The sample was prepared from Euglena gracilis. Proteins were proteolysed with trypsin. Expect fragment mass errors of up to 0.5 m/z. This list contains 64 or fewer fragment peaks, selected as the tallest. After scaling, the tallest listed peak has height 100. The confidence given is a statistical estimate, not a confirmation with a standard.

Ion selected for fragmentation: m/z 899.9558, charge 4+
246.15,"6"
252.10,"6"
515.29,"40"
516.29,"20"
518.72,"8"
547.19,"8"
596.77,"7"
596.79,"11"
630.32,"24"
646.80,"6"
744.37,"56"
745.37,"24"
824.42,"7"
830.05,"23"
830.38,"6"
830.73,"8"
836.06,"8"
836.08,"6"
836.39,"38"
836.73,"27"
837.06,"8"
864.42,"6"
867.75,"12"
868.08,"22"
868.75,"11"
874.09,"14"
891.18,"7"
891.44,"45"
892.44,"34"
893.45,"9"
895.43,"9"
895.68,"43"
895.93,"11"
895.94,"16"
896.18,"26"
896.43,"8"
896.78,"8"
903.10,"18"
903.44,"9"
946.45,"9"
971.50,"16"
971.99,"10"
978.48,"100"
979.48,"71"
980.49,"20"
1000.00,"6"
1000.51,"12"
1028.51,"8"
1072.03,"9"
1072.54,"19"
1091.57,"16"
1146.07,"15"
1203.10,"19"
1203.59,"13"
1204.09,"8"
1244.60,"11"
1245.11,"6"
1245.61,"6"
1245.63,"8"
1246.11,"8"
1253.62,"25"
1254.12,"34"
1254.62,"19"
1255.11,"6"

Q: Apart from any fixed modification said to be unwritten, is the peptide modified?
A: Modifications to report: none.

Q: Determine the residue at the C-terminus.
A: Lysine, written K.

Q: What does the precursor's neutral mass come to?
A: In daltons, 3595.794, from (m/z − 1.00728) × 4.

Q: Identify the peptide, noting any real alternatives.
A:
1) AESKYSIEQVGVTVRFFGGSFDTLSFNDPATVK 99%

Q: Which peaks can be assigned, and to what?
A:
y2: 246.15
y5: 515.29
b9++: 518.72
b11++ or y11++: 596.79
y6: 630.32
b12++: 646.80
y7: 744.37
y7 13C: 745.37
b15++: 824.42
b23+++: 836.39
b24+++: 874.09
y8: 891.44
prec-H2O++++: 895.68
b25+++: 903.10
b17++: 971.50
y9: 978.48
y9 13C: 979.48
b18++: 1000.51
b19++: 1028.51
b20++: 1072.54
y10: 1091.57
b21++: 1146.07
y22++ or b22++: 1203.10
b23-H2O++: 1244.60
b23++: 1253.62

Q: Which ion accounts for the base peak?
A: What appears at m/z 978.48 is y9, namely the last 9 residues (SFNDPATVK), charge 1+.

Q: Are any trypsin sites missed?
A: 2 skipped, after K4 and R15.